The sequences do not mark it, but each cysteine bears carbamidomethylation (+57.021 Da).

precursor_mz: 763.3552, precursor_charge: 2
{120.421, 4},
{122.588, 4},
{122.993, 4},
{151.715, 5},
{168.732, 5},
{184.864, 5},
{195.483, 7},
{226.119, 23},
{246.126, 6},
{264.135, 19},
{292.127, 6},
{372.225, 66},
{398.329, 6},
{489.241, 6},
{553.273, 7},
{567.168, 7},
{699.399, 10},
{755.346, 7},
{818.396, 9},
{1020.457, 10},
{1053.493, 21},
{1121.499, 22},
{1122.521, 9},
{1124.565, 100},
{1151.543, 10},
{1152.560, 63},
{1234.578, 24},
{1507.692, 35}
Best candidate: QYLTSDQHYTNR
Posterior probability: 90%
Competing matches: nothing close
PTMs: none; Chemical formula: C65H96N20O23; Calculated monoisotopic mass: 1524.6957 Da; Share of listed intensity explained: 21%; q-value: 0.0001; Protein match: Titin isoform X1 (LOC113495447, A0A7E5VNR1); Protein positions: 466-477; Species: Trichoplusia ni; Observed mass: 1524.696 Da; Residues the ladder does not order: Q1-Y2, S5-D6, Q7-H8, Y9-R12
Peak identities:
{120.421, 4} [unknown],
{122.588, 4} [unknown],
{122.993, 4} [unknown],
{151.715, 5} [unknown],
{168.732, 5} [unknown],
{184.864, 5} [unknown],
{195.483, 7} [unknown],
{226.119, 23} [unknown],
{246.126, 6} [unknown],
{264.135, 19} [a2],
{292.127, 6} [b2],
{372.225, 66} [unknown],
{398.329, 6} [unknown],
{489.241, 6} [b4-NH3],
{553.273, 7} [y4],
{567.168, 7} [unknown],
{699.399, 10} [unknown],
{755.346, 7} [unknown],
{818.396, 9} [y6],
{1020.457, 10} [y8],
{1053.493, 21} [unknown],
{1121.499, 22} [y9],
{1122.521, 9} [unknown],
{1124.565, 100} [unknown],
{1151.543, 10} [unknown],
{1152.560, 63} [unknown],
{1234.578, 24} [y10],
{1507.692, 35} [unknown]

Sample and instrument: The study's record names Spodoptera frugiperda and Trichoplusia ni. Recorded for this sample: strain: High Five; material: cells; extract: tryptic peptides, high pH reversed-phase prefractionated; method: MaxQuant Andromeda peak list, HCD FTMS. Peptides were generated by digestion with trypsin. Charge deconvolution was applied to those fragments whose charge was readable.